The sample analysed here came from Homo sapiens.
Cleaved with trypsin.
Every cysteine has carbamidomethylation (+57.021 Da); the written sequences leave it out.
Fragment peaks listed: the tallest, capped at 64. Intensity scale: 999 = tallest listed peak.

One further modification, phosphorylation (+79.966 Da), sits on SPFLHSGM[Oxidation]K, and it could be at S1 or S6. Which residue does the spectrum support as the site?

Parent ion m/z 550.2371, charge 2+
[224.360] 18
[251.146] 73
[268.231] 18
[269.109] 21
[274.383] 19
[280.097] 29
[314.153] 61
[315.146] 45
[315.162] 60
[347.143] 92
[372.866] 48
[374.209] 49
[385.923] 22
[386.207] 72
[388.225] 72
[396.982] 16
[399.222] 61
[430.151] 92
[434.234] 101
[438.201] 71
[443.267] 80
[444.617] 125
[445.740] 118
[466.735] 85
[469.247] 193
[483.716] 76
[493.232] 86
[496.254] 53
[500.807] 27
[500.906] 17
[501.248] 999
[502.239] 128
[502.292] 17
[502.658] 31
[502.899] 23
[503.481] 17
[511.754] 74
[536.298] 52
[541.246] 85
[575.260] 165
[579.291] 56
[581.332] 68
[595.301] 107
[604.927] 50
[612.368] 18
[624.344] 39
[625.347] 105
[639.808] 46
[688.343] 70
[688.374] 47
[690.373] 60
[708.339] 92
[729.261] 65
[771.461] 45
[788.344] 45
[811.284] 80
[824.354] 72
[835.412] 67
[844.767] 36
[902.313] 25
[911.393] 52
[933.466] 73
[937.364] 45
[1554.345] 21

Compatible with y4 at 438.201, y8^2 at 466.735 and y5 at 575.260: S1. Not compatible: S6. The position is S1, as in S[Phospho]PFLHSGM[Oxidation]K.

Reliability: high
Assignments: [(501.248, "p-H3PO4^2"), (575.260, "y5"), (708.339, "b7-H3PO4"), (466.735, "y8^2"), (438.201, "y4"), (688.343, "y6"), (835.412, "y7"), (314.153, "b3-H3PO4"), (624.344, "y6-CH4SO")]